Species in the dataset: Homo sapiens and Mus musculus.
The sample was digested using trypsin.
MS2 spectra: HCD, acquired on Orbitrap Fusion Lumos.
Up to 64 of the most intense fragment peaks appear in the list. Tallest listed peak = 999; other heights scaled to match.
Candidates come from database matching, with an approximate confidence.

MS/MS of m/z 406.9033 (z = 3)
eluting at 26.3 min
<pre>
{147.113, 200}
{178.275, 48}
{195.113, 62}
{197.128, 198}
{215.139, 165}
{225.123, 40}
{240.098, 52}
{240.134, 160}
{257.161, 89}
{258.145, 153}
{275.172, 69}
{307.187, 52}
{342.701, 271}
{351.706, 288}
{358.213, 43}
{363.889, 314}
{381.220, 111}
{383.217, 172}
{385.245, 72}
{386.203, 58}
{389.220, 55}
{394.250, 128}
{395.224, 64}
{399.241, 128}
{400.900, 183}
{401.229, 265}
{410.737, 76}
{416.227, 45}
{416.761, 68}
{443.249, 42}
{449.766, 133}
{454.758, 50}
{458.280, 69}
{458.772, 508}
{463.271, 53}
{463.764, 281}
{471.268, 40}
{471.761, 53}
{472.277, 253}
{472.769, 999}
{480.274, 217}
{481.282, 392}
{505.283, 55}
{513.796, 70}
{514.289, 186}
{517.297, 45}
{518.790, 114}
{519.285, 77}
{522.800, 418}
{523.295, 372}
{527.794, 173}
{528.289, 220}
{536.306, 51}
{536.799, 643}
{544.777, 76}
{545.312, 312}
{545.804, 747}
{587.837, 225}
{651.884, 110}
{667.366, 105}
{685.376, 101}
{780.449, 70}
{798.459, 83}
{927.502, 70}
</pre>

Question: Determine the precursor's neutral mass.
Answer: By the relation M = (m/z − 1.00728) × 3, M is 1217.688 Da.

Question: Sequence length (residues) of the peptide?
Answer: A total of 9 residues.

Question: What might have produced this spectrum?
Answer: EIRFRIEQK (0.99)

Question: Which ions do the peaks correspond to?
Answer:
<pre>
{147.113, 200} [y1]
{178.275, 48} [?]
{195.113, 62} [?]
{197.128, 198} [?]
{215.139, 165} [a2]
{225.123, 40} [b2-H2O]
{240.098, 52} [?]
{240.134, 160} [?]
{257.161, 89} [y2-H2O]
{258.145, 153} [y2-NH3]
{275.172, 69} [y2]
{307.187, 52} [?]
{342.701, 271} [b5-H2O²⁺]
{351.706, 288} [b5²⁺]
{358.213, 43} [?]
{363.889, 314} [y8³⁺]
{381.220, 111} [?]
{383.217, 172} [?]
{385.245, 72} [?]
{386.203, 58} [y3-H2O]
{389.220, 55} [?]
{394.250, 128} [?]
{395.224, 64} [?]
{399.241, 128} [?]
{400.900, 183} [precursor-H2O³⁺]
{401.229, 265} [precursor-NH3³⁺]
{410.737, 76} [y6²⁺]
{416.227, 45} [?]
{416.761, 68} [?]
{443.249, 42} [?]
{449.766, 133} [?]
{454.758, 50} [?]
{458.280, 69} [?]
{458.772, 508} [?]
{463.271, 53} [?]
{463.764, 281} [b7-H2O²⁺]
{471.268, 40} [?]
{471.761, 53} [?]
{472.277, 253} [?]
{472.769, 999} [b7²⁺]
{480.274, 217} [y7-NH3²⁺]
{481.282, 392} [?]
{505.283, 55} [?]
{513.796, 70} [?]
{514.289, 186} [?]
{517.297, 45} [y4]
{518.790, 114} [?]
{519.285, 77} [?]
{522.800, 418} [?]
{523.295, 372} [?]
{527.794, 173} [b8-H2O²⁺]
{528.289, 220} [b4-H2O]
{536.306, 51} [?]
{536.799, 643} [b8²⁺]
{544.777, 76} [?]
{545.312, 312} [?]
{545.804, 747} [?]
{587.837, 225} [?]
{651.884, 110} [?]
{667.366, 105} [?]
{685.376, 101} [b5-NH3]
{780.449, 70} [?]
{798.459, 83} [b6-NH3]
{927.502, 70} [b7-NH3]
</pre>